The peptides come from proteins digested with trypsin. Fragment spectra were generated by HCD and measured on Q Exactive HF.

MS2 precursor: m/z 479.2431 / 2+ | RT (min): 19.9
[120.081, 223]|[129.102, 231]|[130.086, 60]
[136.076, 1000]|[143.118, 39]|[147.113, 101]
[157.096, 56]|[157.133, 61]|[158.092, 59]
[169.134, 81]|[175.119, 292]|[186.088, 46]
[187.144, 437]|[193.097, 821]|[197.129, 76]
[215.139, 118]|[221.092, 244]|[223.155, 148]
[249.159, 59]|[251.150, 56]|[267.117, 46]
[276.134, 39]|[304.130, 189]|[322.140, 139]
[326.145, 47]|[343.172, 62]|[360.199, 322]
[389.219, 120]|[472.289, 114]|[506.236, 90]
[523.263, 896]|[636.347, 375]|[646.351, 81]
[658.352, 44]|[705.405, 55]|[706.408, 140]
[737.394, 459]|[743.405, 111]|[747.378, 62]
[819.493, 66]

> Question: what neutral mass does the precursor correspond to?
956.472 Da [(m/z − 1.00728) × 2].

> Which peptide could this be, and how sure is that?
  GYTLYGQR [0.99]

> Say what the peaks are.
136.076 (immonium Y), 158.092 (y1-NH3), 175.119 (y1), 186.088 (GQ internal), 187.144 (TL-CO internal), 193.097 (a2), 197.129 (TL-H2O internal), 215.139 (TL internal), 221.092 (b2), 304.130 (b3-H2O), 322.140 (b3), 343.172 (y3-NH3), 360.199 (y3), 506.236 (y4-NH3), 523.263 (y4), 636.347 (y5), 737.394 (y6)

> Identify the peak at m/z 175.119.
mz=175.119; ion=y1; description=the last residue (R), charge 1+

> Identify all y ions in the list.
y1, y3, y4, y5 and y6.

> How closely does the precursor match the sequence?
Computed m/z 479.2431, giving +0.1 ppm error.